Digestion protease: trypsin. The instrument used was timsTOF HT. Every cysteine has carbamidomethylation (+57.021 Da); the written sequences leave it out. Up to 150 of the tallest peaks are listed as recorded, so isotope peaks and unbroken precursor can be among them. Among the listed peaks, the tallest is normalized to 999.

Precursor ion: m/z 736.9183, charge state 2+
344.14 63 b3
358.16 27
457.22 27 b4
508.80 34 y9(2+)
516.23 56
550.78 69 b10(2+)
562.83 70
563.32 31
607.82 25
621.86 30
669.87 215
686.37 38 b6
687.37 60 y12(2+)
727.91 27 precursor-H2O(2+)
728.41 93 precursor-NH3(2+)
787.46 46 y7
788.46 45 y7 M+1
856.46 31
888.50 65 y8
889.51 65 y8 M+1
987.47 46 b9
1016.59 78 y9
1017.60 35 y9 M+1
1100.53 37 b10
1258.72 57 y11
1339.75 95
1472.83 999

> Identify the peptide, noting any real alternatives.
1. VDELKTGDEILIK (confident)

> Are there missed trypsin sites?
1 left uncut: after K5.

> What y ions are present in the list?
y7, y8, y9, y11 and y12.